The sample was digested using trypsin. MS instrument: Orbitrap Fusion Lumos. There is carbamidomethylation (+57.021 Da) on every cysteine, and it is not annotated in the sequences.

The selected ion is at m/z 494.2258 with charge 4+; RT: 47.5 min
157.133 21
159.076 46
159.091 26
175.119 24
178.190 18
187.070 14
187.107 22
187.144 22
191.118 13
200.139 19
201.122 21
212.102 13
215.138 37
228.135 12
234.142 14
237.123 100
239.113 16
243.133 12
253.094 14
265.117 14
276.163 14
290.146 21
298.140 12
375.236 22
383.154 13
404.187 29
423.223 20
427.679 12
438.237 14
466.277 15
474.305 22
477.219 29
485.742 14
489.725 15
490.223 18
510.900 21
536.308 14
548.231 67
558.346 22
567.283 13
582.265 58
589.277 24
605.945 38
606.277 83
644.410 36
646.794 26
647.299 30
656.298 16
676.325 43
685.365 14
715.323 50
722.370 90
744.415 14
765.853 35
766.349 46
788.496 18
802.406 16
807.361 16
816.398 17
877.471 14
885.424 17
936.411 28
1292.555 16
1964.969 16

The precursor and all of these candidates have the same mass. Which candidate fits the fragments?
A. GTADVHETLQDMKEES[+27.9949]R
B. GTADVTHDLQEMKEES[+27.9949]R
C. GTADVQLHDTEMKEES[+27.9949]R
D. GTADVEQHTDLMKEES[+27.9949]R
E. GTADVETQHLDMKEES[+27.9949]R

GTADVTHDLQEMKEES[+27.9949]R, option B.

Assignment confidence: high
Ion assignments: b2 (159.076), y1 (175.119), b3-H2O (212.102), y2 (290.146), y6++ (404.187), y11+++ (477.219), precursor-H2O++++ (489.725), y12+++ (510.900), y4 (548.231), y14+++ (582.265), y9++ (589.277), y15+++ (605.945), y10++ (646.794), y10++ isotope (647.299), y5 (676.325), y11++ (715.323), y12++ (765.853), y12++ isotope (766.349), y6 (807.361), y7 (936.411)